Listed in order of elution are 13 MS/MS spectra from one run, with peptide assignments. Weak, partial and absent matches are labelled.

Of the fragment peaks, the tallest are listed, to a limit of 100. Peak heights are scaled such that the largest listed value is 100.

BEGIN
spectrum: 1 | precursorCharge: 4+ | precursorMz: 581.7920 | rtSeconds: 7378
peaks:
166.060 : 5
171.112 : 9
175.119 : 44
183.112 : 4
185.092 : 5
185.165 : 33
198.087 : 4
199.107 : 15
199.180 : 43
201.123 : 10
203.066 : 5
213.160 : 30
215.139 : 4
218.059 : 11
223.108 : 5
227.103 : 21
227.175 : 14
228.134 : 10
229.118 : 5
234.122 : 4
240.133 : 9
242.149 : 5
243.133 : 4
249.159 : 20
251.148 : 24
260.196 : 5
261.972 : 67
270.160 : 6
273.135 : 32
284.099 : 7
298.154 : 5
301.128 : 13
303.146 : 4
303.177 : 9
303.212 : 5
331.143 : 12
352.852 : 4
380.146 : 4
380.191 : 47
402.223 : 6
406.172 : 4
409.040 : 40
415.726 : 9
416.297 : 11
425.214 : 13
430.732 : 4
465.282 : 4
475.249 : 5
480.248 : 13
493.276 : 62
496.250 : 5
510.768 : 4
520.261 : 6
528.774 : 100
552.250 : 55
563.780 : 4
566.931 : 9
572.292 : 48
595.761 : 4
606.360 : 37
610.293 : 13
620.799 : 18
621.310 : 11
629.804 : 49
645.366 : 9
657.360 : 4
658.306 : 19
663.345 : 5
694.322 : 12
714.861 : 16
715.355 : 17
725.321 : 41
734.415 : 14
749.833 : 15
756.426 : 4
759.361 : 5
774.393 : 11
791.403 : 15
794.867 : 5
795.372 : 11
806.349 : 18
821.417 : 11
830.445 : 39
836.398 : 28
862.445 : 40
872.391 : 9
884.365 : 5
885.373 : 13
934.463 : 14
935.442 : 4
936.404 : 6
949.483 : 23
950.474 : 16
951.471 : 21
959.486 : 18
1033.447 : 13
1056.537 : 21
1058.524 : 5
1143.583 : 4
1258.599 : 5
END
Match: IHEIIQC(cam)GIDSPEGQNDLKR via the M+2 peak
Assignment confidence: 99%
Identified fragments:
ion	m/z
y1+	175.119
y2+	303.212
y3+	416.297
y5+	645.366
y7+	830.445
y7++	415.726
y8+	959.486
y8++	480.248
y9+	1056.537
y9++	528.774
y9+++	352.852
y10+	1143.583
y10++	572.292
y11+	1258.599
y11++	629.804
y13++	714.861
y14++	794.867
b2+	251.148
b3+	380.191
b4+	493.276
b5+	606.360
b6+	734.415
b8+	951.471
y9-NH3++	520.261
y10-NH3++	563.780
y11-H2O++	620.799
a4+	465.282
internal-GI	171.112
internal-SP	185.092
internal-PE-CO	199.107
internal-II-CO	199.180
internal-ID-CO	201.123
internal-DS	203.066
internal-EI-CO	215.139
internal-C(cam)G	218.059
internal-PE	227.103
internal-II	227.175
internal-ID	229.118
internal-IQ	242.149
internal-EI	243.133
internal-C(cam)GI	331.143
y14++ iso1	795.372

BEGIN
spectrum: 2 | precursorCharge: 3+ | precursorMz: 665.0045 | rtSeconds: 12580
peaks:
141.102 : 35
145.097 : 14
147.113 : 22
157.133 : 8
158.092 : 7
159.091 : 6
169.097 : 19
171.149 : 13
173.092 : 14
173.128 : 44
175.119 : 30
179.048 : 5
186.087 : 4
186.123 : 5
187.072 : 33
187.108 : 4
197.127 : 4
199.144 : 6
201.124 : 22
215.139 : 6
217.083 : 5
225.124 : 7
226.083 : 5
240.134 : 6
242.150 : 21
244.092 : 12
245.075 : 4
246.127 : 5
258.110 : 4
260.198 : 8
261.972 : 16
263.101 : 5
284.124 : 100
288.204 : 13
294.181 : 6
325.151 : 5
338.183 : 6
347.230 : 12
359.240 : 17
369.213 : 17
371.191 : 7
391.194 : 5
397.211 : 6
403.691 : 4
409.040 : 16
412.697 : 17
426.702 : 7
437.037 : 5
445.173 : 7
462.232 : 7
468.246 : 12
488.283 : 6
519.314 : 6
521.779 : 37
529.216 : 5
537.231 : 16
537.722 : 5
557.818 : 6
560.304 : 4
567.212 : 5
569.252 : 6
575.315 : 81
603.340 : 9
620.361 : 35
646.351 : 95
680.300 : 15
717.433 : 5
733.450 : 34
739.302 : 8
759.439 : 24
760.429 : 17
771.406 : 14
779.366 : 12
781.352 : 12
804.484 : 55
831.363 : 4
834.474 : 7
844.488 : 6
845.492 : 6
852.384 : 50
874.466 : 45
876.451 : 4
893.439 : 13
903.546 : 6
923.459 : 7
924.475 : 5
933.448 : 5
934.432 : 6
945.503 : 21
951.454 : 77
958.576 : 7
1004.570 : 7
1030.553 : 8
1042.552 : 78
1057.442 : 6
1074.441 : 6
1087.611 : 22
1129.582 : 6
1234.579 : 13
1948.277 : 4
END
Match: ATN(deam)GEHQLVPADIASEAIR
Assignment confidence: 95%
Identified fragments:
ion	m/z
y1+	175.119
y2+	288.204
y3+	359.240
y4+	488.283
y5+	575.315
y6+	646.351
y7+	759.439
y8+	874.466
y9+	945.503
y10+	1042.552
y10++	521.779
b2+	173.092
b7+	739.302
b8+	852.384
b9+	951.454
b12+	1234.579
y1-NH3+	158.092
b9-H2O+	933.448
b9-NH3+	934.432
a2+	145.097
a9+	923.459
internal-PA-CO	141.102
internal-PA	169.097
internal-GE	187.072
internal-VP	197.127
internal-TN(deam)	217.083
internal-QL	242.150
internal-PAD	284.124
internal-ADIA	371.191
internal-PADI	397.211
internal-PADIA	468.246

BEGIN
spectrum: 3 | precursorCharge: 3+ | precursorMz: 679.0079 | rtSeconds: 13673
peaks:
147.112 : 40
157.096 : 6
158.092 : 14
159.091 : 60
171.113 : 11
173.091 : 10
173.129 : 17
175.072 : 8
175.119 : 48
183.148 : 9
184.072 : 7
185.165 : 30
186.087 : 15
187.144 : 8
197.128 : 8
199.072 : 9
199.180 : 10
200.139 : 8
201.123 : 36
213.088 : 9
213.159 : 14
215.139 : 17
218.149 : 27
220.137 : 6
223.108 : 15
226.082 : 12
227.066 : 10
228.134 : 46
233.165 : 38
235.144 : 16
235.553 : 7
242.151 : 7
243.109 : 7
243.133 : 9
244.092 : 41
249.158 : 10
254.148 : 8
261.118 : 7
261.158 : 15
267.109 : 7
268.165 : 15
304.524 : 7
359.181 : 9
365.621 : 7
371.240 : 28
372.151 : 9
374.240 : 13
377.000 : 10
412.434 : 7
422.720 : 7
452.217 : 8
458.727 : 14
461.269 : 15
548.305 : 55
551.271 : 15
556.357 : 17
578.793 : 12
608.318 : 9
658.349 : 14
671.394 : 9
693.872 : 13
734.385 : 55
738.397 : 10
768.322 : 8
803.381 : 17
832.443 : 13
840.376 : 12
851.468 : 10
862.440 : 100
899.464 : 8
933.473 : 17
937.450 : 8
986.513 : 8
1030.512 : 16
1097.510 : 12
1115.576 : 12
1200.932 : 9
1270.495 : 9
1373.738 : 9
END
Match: ATINC(cam)GSVINAAGAWSSGVAK via the M+1 peak
Assignment confidence: 99%
Identified fragments:
ion	m/z
y1+	147.112
y2+	218.149
y4+	374.240
y5+	461.269
y6+	548.305
y7+	734.385
y9+	862.440
y10+	933.473
b2+	173.091
b8+	803.381
b10+	1030.512
y2-H2O+	200.139
y2-NH3+	201.123
y7-NH3++	359.181
y9-H2O++	422.720
y10-NH3++	458.727
y11-H2O+	986.513
y12-NH3++	551.271
b3-H2O+	268.165
internal-GV	157.096
internal-NA-CO	158.092
internal-VA	171.113
internal-SS	175.072
internal-VI-CO	185.165
internal-NA	186.087
internal-TI-CO	187.144
internal-TI-H2O	197.128
internal-VI	213.159
internal-TI	215.139
internal-IN	228.134
W immonium	159.091

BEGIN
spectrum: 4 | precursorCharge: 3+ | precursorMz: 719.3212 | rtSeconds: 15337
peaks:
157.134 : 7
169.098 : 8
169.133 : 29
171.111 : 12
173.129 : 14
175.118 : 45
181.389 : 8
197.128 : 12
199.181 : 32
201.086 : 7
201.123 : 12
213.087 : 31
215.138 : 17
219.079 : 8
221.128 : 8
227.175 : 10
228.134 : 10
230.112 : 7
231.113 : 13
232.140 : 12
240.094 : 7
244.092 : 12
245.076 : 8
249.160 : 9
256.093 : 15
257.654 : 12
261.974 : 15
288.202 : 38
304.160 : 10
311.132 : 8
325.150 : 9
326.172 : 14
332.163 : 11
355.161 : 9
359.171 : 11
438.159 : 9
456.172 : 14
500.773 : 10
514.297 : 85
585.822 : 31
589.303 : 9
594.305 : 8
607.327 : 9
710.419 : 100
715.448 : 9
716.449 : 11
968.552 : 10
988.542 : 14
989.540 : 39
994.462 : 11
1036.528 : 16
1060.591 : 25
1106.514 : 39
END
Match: ENPDIGMDVDDEDPVPEIR via the M+1 peak
Assignment confidence: 90%
Identified fragments:
ion	m/z
y1+	175.118
y2+	288.202
y4+	514.297
y4++	257.654
y6+	710.419
b2+	244.092
b4+	456.172
b4-H2O+	438.159
internal-PDI	326.172

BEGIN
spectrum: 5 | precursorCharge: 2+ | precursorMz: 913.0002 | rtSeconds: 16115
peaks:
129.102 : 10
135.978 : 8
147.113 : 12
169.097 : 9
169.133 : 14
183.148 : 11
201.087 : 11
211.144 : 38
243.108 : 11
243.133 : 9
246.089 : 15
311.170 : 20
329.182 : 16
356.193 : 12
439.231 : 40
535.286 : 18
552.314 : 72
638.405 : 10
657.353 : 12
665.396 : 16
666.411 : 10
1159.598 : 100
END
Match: IPVNQIPSIEEVNMIK via the M+1 peak
Assignment confidence: 90%
Identified fragments:
ion	m/z
y1+	147.113
y10+	1159.598
b2+	211.144
b5+	552.314
b6+	665.396
y1-H2O+	129.102
b5-NH3+	535.286
a2+	183.148
internal-NQ	243.108
internal-IE	243.133
internal-NM	246.089
internal-PVN	311.170
internal-NQI	356.193
internal-PVNQ	439.231

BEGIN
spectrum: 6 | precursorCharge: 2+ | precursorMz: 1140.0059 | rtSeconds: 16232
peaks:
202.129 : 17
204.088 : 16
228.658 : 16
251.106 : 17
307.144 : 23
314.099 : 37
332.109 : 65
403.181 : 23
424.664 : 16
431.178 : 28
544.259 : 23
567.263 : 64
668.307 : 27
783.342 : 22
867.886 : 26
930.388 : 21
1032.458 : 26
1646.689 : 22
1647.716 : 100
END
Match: ESDVLSPGN(deam)EFATFDTPYC(cam)K via the M+1 peak
Assignment confidence: 60%
Alternatives: ESDVLSPGNEFATFDTPYC(cam)K via the M+2 peak [30%]
Identified fragments under the best match:
ion	m/z
y2+	307.144
y4+	567.263
y5+	668.307
y6+	783.342
y7+	930.388
y14+	1647.716
y15++	867.886
b3+	332.109
b4+	431.178
b5+	544.259
b3-H2O+	314.099
a4+	403.181

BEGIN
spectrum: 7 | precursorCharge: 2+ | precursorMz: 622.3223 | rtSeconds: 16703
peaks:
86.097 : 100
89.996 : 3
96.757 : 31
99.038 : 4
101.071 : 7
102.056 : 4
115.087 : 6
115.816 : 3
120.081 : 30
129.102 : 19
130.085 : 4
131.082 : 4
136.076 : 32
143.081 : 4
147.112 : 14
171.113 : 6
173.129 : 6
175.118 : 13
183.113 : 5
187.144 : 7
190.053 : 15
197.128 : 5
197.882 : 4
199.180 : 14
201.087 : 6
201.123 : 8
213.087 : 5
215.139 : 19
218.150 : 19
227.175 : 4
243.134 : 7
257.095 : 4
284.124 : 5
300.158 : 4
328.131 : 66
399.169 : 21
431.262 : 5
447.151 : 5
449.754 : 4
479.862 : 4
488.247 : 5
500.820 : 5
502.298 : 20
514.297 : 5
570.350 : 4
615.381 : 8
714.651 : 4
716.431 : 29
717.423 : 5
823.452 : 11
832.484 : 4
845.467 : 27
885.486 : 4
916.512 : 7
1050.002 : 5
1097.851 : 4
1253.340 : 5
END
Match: C(pyrocam)LAAETIANVAK
Assignment confidence: 75%
Identified fragments:
ion	m/z
y1+	147.112
y2+	218.150
y4+	431.262
y5+	502.298
y6+	615.381
y7+	716.431
y8+	845.467
y9+	916.512
b2+	257.095
b3+	328.131
b4+	399.169
y1-H2O+	129.102
y1-NH3+	130.085
y2-NH3+	201.123
y9-H2O++	449.754
internal-AA-CO	115.087
internal-AA	143.081
internal-VA	171.113
internal-TI-CO	187.144
internal-TI-H2O	197.128
internal-AE	201.087
internal-TI	215.139
L/I immonium	86.097
E immonium	102.056

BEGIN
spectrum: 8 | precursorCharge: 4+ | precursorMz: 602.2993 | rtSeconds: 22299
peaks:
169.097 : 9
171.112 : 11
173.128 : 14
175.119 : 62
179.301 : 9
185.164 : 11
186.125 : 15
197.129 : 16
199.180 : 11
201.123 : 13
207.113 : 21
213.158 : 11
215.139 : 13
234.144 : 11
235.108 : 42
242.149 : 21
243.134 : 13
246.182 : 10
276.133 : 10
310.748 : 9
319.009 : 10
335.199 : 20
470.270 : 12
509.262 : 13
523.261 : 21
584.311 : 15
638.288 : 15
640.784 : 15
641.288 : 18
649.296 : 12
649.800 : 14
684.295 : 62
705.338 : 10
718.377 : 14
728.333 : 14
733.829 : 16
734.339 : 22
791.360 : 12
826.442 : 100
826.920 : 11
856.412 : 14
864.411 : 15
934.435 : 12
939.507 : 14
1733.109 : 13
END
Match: IGRQELEIVSGDDHIC(cam)FTTSK via the M+1 peak
Assignment confidence: 90%
Identified fragments:
ion	m/z
y2+	234.144
y3+	335.199
y7+	856.412
y11++	640.784
y12++	684.295
y13++	733.829
b2+	171.112
b5+	584.311
b7+	826.442
b8++	470.270
y11++ iso1	641.288

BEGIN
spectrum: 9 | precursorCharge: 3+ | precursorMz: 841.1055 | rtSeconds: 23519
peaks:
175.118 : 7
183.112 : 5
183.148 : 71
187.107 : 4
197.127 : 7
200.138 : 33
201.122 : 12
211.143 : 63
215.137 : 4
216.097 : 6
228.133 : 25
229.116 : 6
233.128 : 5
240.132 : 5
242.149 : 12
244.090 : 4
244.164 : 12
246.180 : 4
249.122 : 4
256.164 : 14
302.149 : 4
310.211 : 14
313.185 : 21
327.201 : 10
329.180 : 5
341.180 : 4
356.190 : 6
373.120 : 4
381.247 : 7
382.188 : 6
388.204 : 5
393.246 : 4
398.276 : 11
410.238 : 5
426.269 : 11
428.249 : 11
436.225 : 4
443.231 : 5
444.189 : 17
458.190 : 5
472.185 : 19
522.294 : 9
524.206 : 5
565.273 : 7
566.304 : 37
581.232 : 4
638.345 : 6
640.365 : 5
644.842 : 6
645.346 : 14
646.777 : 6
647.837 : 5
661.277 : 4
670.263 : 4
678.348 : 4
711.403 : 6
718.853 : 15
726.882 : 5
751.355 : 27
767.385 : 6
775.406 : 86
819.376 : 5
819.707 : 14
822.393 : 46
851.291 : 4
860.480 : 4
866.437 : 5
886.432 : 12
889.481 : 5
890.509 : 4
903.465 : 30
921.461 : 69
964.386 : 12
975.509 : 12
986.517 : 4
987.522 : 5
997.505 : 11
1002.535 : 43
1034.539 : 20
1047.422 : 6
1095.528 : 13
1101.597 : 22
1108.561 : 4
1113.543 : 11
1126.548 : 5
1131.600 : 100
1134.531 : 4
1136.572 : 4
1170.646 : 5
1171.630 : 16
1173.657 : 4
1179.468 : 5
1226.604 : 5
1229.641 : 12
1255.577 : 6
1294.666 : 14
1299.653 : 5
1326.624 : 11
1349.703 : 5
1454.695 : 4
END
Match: GVVGIDVAGDETLYPIVANDEFVK via the M+1 peak
Assignment confidence: 99%
Identified fragments:
ion	m/z
y2+	246.180
y3+	393.246
y3++	197.127
y4+	522.294
y6+	751.355
y7+	822.393
y8+	921.461
y9+	1034.539
y10+	1131.600
y10++	566.304
y11+	1294.666
y11++	647.837
b3+	256.164
b4+	313.185
b5+	426.269
b7+	640.365
b8+	711.403
b12+	1113.543
b13+	1226.604
y8-H2O+	903.465
b12-H2O+	1095.528
a5+	398.276
internal-VAG	228.133
internal-AGD	244.090
internal-PIV	310.211
internal-PIVA	381.247

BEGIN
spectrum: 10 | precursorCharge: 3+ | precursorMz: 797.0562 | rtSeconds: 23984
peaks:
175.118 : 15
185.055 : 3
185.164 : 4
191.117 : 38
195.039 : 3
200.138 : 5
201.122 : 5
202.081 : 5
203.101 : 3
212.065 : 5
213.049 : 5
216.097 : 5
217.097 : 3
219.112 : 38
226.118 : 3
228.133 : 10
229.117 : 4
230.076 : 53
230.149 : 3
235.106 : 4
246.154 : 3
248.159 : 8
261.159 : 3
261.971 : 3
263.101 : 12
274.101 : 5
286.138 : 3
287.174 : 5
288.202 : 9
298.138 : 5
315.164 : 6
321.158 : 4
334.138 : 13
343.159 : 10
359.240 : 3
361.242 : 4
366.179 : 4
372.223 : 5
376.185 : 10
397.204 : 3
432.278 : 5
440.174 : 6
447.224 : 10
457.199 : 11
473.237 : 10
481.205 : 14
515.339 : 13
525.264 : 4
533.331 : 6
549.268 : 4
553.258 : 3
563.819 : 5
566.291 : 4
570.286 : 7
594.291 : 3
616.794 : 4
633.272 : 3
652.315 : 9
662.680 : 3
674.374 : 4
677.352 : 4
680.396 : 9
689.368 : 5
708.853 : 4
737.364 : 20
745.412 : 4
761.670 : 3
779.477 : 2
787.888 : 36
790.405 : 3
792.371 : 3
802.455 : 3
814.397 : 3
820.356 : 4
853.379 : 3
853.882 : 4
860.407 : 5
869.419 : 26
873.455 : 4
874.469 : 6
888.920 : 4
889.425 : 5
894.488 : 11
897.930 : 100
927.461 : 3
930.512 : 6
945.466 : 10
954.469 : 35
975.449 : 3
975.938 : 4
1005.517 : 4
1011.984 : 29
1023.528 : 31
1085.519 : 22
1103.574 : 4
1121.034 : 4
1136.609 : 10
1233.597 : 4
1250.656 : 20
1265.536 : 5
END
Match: FAFDLGYTGLATADEEGDRLAR via the M+1 peak
Assignment confidence: 99%
Identified fragments:
ion	m/z
y1+	175.118
y2+	246.154
y3+	359.240
y4+	515.339
y8+	945.466
y8++	473.237
y11++	616.794
y12++	652.315
y13++	708.853
y14++	737.364
y15++	787.888
y16++	869.419
y17++	897.930
y18++	954.469
y19++	1011.984
y21++	1121.034
b2+	219.112
b3+	366.179
b4+	481.205
b5+	594.291
b10+	1085.519
y8-H2O+	927.461
y16-H2O++	860.407
y17-H2O++	888.920
a2+	191.117
a5+	566.291
internal-DL-CO	201.122
internal-DL	229.117
internal-FD-CO	235.106
internal-FD	263.101
internal-DLG	286.138
internal-AFD	334.138
internal-FDL	376.185
internal-AFDL	447.224
y17-H2O++ iso1	889.425

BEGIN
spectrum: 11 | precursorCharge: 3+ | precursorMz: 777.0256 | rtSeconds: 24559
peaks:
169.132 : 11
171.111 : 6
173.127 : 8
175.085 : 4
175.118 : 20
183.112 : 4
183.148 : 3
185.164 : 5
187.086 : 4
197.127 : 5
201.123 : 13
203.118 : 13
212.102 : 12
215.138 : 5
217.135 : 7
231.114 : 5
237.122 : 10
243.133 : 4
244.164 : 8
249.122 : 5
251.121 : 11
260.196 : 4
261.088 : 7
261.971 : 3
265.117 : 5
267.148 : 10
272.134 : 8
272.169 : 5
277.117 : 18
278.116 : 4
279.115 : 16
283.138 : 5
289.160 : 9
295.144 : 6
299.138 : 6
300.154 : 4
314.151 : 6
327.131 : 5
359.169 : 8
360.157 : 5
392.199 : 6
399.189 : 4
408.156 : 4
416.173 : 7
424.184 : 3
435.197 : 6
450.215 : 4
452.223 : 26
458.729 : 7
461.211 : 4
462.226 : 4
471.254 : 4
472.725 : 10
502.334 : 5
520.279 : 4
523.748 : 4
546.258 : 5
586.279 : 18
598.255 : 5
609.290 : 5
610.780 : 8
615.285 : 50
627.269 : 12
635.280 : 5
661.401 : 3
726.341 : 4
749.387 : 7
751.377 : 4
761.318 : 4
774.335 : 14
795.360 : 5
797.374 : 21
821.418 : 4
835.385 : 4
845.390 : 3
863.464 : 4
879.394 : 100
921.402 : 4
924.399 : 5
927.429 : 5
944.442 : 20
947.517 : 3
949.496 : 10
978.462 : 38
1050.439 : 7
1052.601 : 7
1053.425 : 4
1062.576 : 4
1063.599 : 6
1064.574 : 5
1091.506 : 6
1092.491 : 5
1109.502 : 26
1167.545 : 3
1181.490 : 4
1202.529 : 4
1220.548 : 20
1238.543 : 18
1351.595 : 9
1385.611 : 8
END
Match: AVKGDDPNFFEMVTYYYNR
Assignment confidence: 99%
Identified fragments:
ion	m/z
y1+	175.118
y2+	289.160
y3+	452.223
y4+	615.285
y6+	879.394
y7+	978.462
y8+	1109.502
y9+	1238.543
y10+	1385.611
b2+	171.111
b5+	471.254
b6+	586.279
b8+	797.374
b8++	399.189
b9+	944.442
b9++	472.725
b10+	1091.506
b10++	546.258
b11+	1220.548
b11++	610.780
b12+	1351.595
y2-NH3+	272.134
y3-NH3+	435.197
y4-NH3+	598.255
y5-NH3+	761.318
internal-VT-CO	173.127
internal-VT-H2O	183.112
internal-VT	201.123
internal-MV-CO	203.118
internal-PN	212.102
internal-MV	231.114
internal-TY-CO	237.122
internal-FE-CO	249.122
internal-EM	261.088
internal-TY	265.117
internal-FF-CO	267.148
internal-FE	277.117
internal-FF	295.144
internal-YY-CO	299.138
internal-YY	327.131
internal-PNF	359.169
internal-EMV	360.157
internal-FEM	408.156
internal-KGDD	416.173
internal-FFE	424.184
internal-PNFFE	635.280

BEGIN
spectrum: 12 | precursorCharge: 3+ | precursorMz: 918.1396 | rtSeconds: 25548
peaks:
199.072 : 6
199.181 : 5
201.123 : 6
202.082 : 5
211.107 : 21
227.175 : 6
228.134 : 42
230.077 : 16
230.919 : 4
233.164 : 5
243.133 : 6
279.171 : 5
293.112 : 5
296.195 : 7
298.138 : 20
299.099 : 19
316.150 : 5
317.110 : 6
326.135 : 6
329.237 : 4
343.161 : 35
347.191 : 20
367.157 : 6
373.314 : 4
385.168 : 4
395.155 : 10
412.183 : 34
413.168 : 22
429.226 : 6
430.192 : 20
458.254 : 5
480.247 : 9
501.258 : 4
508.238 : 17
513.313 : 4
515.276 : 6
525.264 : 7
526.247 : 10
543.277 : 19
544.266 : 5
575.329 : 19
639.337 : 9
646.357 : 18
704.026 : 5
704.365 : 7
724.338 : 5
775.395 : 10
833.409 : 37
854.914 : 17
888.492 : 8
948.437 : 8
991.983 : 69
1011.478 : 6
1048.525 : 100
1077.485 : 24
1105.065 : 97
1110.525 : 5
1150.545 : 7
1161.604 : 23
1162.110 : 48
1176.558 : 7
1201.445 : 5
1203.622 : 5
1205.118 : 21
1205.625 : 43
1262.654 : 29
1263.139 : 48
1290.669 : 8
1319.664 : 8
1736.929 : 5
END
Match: LNDSLLLFQFLRDVEDEETWIR via the M+1 peak
Assignment confidence: 99%
Identified fragments:
ion	m/z
y4+	575.329
y5+	704.365
y6+	833.409
y7+	948.437
y8+	1077.485
y9+	1176.558
y11++	724.338
y15++	991.983
y16++	1048.525
y17++	1105.065
y18++	1161.604
y19++	1205.118
y20++	1262.654
y21++	1319.664
b2+	228.134
b3+	343.161
b4+	430.192
b5+	543.277
b2-NH3+	211.107
b3-NH3+	326.135
b4-H2O+	412.183
b4-NH3+	413.168
b5-H2O+	525.264
b5-NH3+	526.247
b6-NH3+	639.337
internal-LL-CO	199.181
internal-SL	201.123
internal-ND-CO	202.082
internal-LL	227.175
internal-ND	230.077
internal-DSL-H2O	298.138
internal-NDS-H2O	299.099
internal-DSL	316.150
internal-NDS	317.110
y18++ iso1	1162.110
y19++ iso1	1205.625

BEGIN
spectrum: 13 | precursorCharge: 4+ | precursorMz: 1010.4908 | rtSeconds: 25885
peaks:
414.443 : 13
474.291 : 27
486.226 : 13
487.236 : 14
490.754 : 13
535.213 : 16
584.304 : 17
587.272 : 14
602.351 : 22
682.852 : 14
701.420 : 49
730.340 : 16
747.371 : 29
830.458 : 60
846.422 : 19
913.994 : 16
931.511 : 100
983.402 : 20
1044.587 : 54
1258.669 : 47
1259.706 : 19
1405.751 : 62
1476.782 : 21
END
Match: YNQEIVVQTPENDESVTEDGIEAAFDVLTEVQEVVK via the M+2 peak
Assignment confidence: 80%
Alternatives: YNQEIVVQTPEN(deam)DESVTEDGIEAAFDVLTEVQEVVK via the M+1 peak [5%]
Identified fragments under the best match:
ion	m/z
y4+	474.291
y5+	602.351
y6+	701.420
y7+	830.458
y8+	931.511
y9+	1044.587
y11+	1258.669
y12+	1405.751
y13+	1476.782
b4+	535.213
b6+	747.371
b7+	846.422
b6-NH3+	730.340

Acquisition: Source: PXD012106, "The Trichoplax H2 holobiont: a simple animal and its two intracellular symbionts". The sample was prepared from Trichoplax sp. H2. Experimental condition: material: whole animals. Digestion was done with trypsin. Acquisition: HCD on Q Exactive.